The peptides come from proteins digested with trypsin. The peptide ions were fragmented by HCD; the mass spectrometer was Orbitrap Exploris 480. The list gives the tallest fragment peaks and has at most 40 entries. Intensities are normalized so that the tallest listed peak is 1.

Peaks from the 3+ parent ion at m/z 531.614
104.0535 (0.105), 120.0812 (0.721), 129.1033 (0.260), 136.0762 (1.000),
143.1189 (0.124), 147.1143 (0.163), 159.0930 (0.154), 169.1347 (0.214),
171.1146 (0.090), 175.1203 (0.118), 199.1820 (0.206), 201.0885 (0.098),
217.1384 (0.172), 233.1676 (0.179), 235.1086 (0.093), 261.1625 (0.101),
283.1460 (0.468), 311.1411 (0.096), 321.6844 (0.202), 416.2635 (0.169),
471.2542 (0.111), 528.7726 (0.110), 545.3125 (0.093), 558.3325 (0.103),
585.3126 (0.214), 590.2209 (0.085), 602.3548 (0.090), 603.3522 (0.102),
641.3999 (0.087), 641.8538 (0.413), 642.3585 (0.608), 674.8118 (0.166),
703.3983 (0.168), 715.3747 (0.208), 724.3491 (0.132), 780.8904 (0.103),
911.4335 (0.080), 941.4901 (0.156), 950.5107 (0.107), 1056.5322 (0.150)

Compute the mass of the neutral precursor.
(m/z − 1.00728) × 3 = 1591.820 Da.

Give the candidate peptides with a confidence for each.
YFLLDSLDRHWK - high, 99%

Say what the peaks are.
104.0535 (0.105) none, 120.0812 (0.721) immonium F, 129.1033 (0.260) y1-H2O+, 136.0762 (1.000) immonium Y,
143.1189 (0.124) none, 147.1143 (0.163) y1+, 159.0930 (0.154) immonium W, 169.1347 (0.214) none,
171.1146 (0.090) none, 175.1203 (0.118) none, 199.1820 (0.206) none, 201.0885 (0.098) none,
217.1384 (0.172) none, 233.1676 (0.179) FL-CO internal, 235.1086 (0.093) none, 261.1625 (0.101) FL internal,
283.1460 (0.468) a2+, 311.1411 (0.096) b2+, 321.6844 (0.202) none, 416.2635 (0.169) none,
471.2542 (0.111) y7++, 528.7726 (0.110) y8++, 545.3125 (0.093) none, 558.3325 (0.103) none,
585.3126 (0.214) y9++, 590.2209 (0.085) none, 602.3548 (0.090) none, 603.3522 (0.102) none,
641.3999 (0.087) none, 641.8538 (0.413) y10++, 642.3585 (0.608) y10++ isotope, 674.8118 (0.166) none,
703.3983 (0.168) none, 715.3747 (0.208) none, 724.3491 (0.132) y5-NH3+, 780.8904 (0.103) none,
911.4335 (0.080) none, 941.4901 (0.156) y7+, 950.5107 (0.107) none, 1056.5322 (0.150) y8+

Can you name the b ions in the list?
b2.

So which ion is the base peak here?
m/z 136.0762 is immonium Y: the immonium ion of tyrosine.